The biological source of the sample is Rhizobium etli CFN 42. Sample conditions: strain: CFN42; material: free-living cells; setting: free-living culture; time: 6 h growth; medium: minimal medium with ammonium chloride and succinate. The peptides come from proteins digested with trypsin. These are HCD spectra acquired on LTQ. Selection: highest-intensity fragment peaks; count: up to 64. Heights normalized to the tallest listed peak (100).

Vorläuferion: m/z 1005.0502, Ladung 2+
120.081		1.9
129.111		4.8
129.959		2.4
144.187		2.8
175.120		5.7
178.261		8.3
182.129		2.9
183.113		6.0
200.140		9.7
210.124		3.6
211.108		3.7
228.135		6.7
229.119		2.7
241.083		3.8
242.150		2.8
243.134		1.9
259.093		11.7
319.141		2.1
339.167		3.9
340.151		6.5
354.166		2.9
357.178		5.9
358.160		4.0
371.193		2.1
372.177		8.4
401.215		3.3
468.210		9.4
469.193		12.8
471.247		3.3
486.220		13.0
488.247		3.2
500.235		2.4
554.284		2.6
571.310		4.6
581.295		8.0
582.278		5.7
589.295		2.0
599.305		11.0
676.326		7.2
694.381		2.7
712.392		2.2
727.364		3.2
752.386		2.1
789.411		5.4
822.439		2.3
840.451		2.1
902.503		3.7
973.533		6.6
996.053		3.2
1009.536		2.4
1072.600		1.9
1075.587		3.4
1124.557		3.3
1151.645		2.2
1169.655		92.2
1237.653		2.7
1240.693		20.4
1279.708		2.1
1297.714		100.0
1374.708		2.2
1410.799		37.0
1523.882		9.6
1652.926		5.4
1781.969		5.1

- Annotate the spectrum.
  y1 (175.12) | y3 (401.22) | y4 (488.25) | y5 (589.30) | y6 (676.33) | y7 (789.41) | y8 (902.50) | y9 (973.53) | y10 (1072.60) | y11 (1169.66) | y12 (1240.69) | y13 (1297.71) | y14 (1410.80) | y15 (1523.88) | y16 (1652.93) | y17 (1781.97) | b2 (228.14) | b3 (357.18) | b4 (486.22) | b5 (599.31) | b6 (712.39) | b8 (840.45) | y11-H2O (1151.65) | y13-H2O (1279.71) | b2-H2O (210.12) | b2-NH3 (211.11) | b3-H2O (339.17) | b3-NH3 (340.15) | b4-H2O (468.21) | b4-NH3 (469.19) | b5-H2O (581.30) | b5-NH3 (582.28) | b6-H2O (694.38) | b7-NH3 (752.39) | b8-H2O (822.44) | a2 (200.14) | a5 (571.31) | precursor-H2O++ (996.05) | internal VE (229.12) | internal EE-H2O (241.08) | internal IGA (242.15) | internal EL (243.13) | internal EE (259.09) | internal EEL-H2O (354.17) | internal VEE (358.16) | internal EEL (372.18) | internal VEEL (471.25)

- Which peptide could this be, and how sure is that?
  1) QVEELIGAPVALLSTSPER | very high